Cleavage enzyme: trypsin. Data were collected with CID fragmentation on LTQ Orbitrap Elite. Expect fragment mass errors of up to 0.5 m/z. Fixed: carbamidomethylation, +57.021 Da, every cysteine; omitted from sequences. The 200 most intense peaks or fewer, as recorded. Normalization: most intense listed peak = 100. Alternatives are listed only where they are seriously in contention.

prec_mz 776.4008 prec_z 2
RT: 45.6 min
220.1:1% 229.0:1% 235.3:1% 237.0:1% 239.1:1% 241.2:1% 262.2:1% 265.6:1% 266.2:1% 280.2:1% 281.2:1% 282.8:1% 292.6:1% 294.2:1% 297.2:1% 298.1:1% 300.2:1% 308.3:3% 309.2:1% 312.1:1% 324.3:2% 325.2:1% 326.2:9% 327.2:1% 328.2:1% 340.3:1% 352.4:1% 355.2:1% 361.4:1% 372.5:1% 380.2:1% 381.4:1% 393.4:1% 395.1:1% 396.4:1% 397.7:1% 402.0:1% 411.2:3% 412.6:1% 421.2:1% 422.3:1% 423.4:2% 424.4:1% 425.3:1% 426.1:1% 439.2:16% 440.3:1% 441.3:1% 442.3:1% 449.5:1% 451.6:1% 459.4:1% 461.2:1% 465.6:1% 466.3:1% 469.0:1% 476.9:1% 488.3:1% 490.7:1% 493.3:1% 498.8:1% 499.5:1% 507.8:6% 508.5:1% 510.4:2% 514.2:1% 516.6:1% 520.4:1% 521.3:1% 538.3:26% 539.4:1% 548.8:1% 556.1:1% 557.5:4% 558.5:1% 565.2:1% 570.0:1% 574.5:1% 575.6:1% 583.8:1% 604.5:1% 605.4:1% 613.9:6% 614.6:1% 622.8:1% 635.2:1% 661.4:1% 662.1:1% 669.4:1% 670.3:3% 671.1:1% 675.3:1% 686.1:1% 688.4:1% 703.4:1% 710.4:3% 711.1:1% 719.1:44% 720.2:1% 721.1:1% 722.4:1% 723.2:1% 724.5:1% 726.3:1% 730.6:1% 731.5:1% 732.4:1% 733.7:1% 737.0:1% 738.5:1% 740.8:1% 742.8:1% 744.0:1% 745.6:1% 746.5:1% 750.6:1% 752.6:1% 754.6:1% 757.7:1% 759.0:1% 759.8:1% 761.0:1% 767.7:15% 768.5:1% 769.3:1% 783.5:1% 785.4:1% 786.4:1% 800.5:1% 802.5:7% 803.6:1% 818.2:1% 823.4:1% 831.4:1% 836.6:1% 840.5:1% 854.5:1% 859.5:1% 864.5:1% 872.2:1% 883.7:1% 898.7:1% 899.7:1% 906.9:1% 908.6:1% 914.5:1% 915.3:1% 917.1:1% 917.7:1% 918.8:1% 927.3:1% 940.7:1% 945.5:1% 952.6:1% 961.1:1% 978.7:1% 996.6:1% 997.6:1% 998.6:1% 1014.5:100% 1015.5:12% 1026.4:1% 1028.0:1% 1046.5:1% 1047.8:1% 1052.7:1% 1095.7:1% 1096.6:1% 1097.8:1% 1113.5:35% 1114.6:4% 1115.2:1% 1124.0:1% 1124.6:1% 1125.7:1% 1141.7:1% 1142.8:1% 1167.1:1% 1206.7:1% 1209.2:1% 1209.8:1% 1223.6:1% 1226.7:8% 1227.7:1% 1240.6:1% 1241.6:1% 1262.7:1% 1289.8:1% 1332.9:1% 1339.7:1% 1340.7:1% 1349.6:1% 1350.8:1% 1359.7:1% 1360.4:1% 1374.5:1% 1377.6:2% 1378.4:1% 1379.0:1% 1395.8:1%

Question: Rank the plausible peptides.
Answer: DPIIVPDNNYVHR (prob. 99%)

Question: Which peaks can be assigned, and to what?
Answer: b3-H2O (308.3), b3 (326.2), b4 (439.2), b4 isotope (440.3), y8^2 (507.8), b5 (538.3), b5 isotope (539.4), y9^2 (557.5), y10^2 (613.9), y12^2 (719.1), prec-H2O^2 (767.7), y6 (802.5), y6 isotope (803.6), y8 (1014.5), y8 isotope (1015.5), y9 (1113.5), y9 isotope (1114.6), y10 (1226.7), y10 isotope (1227.7)